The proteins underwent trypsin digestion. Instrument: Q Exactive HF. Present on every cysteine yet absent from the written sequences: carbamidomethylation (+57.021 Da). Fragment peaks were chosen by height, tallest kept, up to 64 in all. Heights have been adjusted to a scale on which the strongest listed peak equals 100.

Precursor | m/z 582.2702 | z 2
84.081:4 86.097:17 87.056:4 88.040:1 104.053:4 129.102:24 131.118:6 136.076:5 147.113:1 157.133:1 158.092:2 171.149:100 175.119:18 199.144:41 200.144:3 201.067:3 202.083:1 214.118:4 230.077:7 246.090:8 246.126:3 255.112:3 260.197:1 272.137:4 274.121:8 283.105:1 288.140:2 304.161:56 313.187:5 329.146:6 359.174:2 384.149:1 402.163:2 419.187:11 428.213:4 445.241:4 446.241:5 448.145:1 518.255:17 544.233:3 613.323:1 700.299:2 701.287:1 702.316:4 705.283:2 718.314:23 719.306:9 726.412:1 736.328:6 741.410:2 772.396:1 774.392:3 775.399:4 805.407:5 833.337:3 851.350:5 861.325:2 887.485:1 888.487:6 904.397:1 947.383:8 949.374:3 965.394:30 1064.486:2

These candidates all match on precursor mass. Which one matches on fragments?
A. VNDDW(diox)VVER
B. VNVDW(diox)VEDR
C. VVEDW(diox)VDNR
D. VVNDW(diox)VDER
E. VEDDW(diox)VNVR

D, peptide VVNDW(diox)VDER.

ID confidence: 90%
Peak annotations: [(175.119, "y1"), (304.161, "y2"), (419.187, "y3"), (518.255, "y4"), (736.328, "y5"), (851.350, "y6"), (965.394, "y7"), (199.144, "b2"), (313.187, "b3"), (428.213, "b4"), (158.092, "y1-NH3"), (402.163, "y3-NH3"), (718.314, "y5-H2O"), (833.337, "y6-H2O"), (947.383, "y7-H2O"), (171.149, "a2"), (202.083, "int(ND-CO)"), (214.118, "int(VN)"), (230.077, "int(ND)"), (329.146, "int(VND)"), (448.145, "int(NDW(diox))"), (87.056, "N immonium"), (88.040, "D immonium")]